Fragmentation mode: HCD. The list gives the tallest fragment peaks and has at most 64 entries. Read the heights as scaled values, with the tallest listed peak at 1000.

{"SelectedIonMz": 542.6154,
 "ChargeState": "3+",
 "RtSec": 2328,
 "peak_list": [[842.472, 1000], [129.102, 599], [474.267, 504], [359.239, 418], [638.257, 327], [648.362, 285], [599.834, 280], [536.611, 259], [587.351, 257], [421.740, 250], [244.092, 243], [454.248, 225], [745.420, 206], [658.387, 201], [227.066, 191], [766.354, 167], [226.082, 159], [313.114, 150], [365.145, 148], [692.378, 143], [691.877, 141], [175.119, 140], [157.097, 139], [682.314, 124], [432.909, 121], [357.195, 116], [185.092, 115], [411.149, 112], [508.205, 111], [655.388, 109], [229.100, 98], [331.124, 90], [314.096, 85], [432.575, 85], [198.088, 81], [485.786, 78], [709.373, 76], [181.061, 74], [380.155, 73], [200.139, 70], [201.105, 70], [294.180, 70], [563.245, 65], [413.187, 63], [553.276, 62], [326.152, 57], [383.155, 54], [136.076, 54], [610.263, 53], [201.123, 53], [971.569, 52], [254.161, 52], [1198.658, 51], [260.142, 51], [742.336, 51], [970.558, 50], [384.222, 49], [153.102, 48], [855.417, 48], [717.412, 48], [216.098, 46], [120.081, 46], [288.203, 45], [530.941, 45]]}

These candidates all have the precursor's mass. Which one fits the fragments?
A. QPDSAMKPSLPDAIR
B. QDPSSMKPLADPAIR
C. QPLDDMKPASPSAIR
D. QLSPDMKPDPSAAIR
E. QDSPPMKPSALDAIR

Candidate E. Looking at matched b and y ions, we get 7 for A, 7 for B, 3 for C, 3 for D and 18 for E.

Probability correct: 99%
Interpreted peaks: y1 +R at 175.119; y2 +I at 288.203; y3 +A at 359.239; y4 +D at 474.267; y5 +L at 587.351; y5++ at 294.180; y6 +A at 658.387; y7 +S at 745.420; y8 +P at 842.472; y8++ at 421.740; y9 +K at 970.558; y9++ at 485.786; y11 +PM at 1198.658; y11++ at 599.834; y12++ +P at 648.362; y12+++ at 432.575; y13++ +S at 691.877; b2 +QD at 244.092; b3 +S at 331.124; b2-H2O at 226.082; b2-NH3 at 227.066; b3-H2O at 313.114; b3-NH3 at 314.096; b4-NH3 at 411.149; b5-NH3 at 508.205; b6-H2O at 638.257; b7-H2O at 766.354; a2 at 216.098; precursor-H2O+++ at 536.611; int. SP-CO at 157.097; int. SP at 185.092; int. PM-CO at 201.105; int. PM at 229.100; int. MK at 260.142; int. PPM at 326.152; int. PMK at 357.195; int. KPSA at 384.222; int. SPPM at 413.187; int. PPMK at 454.248; y12+++ M+1 at 432.909; y13++ M+1 at 692.378; y9 M+1 at 971.569